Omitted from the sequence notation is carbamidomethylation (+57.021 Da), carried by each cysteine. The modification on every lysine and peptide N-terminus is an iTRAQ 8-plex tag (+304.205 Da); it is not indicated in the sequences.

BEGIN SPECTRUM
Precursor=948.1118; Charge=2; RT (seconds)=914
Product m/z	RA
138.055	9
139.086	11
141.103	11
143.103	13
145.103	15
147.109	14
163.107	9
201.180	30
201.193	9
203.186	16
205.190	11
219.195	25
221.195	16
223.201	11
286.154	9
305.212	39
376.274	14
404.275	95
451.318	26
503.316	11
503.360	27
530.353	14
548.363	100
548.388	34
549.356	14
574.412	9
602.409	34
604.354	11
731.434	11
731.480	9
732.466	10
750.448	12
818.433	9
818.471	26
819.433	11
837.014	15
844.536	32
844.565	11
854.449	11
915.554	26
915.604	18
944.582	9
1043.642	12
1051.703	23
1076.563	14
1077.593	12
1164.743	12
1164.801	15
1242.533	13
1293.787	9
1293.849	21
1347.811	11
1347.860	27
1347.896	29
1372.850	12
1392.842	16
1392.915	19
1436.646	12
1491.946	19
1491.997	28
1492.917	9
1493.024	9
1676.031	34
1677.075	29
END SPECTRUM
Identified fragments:
  451.318 y1 +K
  548.363 y2 +P
  1051.703 y4 +AK
  1164.801 y5 +L
  1293.849 y6 +E
  1392.915 y7 +V
  1491.997 y8 +V
  404.275 b1 +V
  602.409 b3 +VV
  844.536 b5 +EL
  1347.896 b7 +AK
  574.412 a3
  305.212 tag ion
Leading candidate: VVVELAKPK, 99%
Chemical formula: C67[13C]21H155N20[15N]3O21 | Monoisotopic mass: 1894.2383 Da | Neutral mass: 1894.209 Da | Order not shown by the fragments: A6-K7

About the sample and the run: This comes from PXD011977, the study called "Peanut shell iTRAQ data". Organism of origin: Arachis hypogaea. Recorded for this sample: run type: fraction series; material: shell; extract: high-pH reversed-phase peptide fraction; itraq channels: mixed treatment conditions. Enzyme used for proteolysis: trypsin. The mass spectrometer was TripleTOF 5600.